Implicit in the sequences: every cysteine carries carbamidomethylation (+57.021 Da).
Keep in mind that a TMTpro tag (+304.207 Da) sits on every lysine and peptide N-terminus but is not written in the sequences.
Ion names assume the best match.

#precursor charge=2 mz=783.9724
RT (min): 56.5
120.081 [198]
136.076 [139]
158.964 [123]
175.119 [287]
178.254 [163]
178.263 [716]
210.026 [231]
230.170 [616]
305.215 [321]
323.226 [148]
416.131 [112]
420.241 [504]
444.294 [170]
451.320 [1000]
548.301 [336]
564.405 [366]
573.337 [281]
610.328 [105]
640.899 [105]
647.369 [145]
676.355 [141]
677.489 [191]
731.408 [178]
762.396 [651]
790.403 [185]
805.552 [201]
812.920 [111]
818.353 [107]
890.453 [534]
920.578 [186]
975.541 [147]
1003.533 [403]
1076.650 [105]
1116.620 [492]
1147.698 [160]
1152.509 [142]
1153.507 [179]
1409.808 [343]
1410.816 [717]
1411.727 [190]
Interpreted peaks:
451.320 → y1
564.405 → y2
677.489 → y3
805.552 → y4
920.578 → y5
1076.650 → y7
1147.698 → y8
420.241 → b1
548.301 → b3
647.369 → b4
762.396 → b5
890.453 → b6
1003.533 → b7
1116.620 → b8
975.541 → a7
305.215 → intact tag
Interpretation: DAGVDQLIK [very high, 99%]
Elemental formula: C57[13C]14H121N13[15N]4O21; Monoisotopic mass: 1565.9274 Da; Bonds covered: 8 of 8; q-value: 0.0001; Precursor neutral mass: 1565.930 Da; Order taken from the database: none

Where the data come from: Sample source (organism): Mus musculus. Sample details: material: heart. Proteins were digested with trypsin. Fragment spectra were generated by HCD and measured on Orbitrap Fusion Lumos.